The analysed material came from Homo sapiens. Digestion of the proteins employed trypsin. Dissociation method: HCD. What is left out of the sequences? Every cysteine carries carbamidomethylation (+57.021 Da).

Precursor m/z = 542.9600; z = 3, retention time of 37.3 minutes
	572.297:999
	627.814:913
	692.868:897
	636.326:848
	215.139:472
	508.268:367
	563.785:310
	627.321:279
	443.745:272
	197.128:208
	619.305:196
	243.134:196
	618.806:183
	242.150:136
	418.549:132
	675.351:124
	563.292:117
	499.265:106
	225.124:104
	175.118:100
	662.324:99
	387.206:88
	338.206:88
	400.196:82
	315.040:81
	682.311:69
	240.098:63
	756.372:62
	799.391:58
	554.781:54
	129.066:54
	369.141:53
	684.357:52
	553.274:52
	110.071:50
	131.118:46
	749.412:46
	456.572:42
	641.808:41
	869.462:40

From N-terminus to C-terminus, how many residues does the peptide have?
13 amino acid residues.

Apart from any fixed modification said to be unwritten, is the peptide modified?
Yes. Reportable: deamidation on Q6.

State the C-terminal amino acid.
Residue: arginine (R).

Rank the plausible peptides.
ELLQQQ(deam)LQEANRR [probable]; else ELLQQ(deam)QLQEANRR [unlikely]
Same sequence; the site is what is uncertain.

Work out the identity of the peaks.
  572.297 y9²⁺
  627.814 y10-NH3²⁺
  692.868 y11²⁺
  636.326 y10²⁺
  215.139 a2
  508.268 y8²⁺
  563.785 y9-NH3²⁺
  443.745 y7²⁺
  243.134 b2
  242.150 int(LQ)
  563.292 y9-H2O²⁺
  225.124 b2-H2O
  175.118 y1
  387.206 y6²⁺
  338.206 b3-H2O
  756.372 y6-NH3
  684.357 y11-NH3²⁺
  749.412 y12²⁺
  869.462 y7-NH3

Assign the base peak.
m/z 572.297 = y9²⁺; the last 9 residues (QQLQEANRR), charge 2+.

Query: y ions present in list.
y1, y6, y7, y8, y9, y10, y11 and y12.